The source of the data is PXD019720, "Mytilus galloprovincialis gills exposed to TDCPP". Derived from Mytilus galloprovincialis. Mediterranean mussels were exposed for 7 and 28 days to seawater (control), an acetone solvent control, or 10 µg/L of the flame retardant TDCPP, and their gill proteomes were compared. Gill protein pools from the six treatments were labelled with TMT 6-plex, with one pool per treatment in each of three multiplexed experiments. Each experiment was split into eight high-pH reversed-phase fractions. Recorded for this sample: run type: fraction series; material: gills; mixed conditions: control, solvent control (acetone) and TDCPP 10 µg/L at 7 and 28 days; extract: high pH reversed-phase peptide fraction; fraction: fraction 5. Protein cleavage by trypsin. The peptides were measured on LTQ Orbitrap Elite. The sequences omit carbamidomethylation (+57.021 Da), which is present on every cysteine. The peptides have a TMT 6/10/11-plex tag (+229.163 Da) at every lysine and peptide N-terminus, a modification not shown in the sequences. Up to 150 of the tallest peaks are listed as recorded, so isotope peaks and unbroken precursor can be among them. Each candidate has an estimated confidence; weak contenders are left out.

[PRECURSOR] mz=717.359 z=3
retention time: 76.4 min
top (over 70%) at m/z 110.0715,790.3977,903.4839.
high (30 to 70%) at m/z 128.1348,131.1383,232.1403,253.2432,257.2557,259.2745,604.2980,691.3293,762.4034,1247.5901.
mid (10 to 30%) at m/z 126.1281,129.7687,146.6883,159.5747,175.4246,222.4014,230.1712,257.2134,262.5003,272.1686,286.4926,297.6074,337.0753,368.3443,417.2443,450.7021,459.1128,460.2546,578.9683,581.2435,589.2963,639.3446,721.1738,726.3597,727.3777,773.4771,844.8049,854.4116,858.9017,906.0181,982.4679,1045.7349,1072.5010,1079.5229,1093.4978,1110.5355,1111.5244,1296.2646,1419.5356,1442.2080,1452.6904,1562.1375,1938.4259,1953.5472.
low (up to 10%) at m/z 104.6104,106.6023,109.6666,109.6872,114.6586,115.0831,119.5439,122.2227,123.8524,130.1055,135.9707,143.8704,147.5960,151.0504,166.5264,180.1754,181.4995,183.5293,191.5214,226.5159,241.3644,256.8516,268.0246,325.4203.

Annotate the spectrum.
232.1403	y(2) +GR
460.2546	y(4) +ID
589.2963	y(5) +E
726.3597	y(6) +H
854.4116	y(7) +Q
982.4679	y(8) +Q
1110.5355	y(9) +Q
1247.5901	y(10) +H
604.2980	b(3) +CVD
691.3293	b(4) +S
790.3977	b(5) +V
903.4839	b(6) +L
1093.4978	y(9)-NH3
762.4034	a(5)
110.0715	imm(H)
230.1712	tag ion
126.1281	reporter
128.1348	reporter
131.1383	reporter

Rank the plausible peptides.
CVDSVLHQQQHEIDGR
Confidence: almost certain

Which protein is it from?
RNA-binding protein Musashi (MGAL_10B071074, A0A8B6E2E1), residues 62 to 77.

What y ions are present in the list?
y2, y4, y5, y6, y7, y8, y9 and y10.

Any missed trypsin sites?
Missed cleavages: none.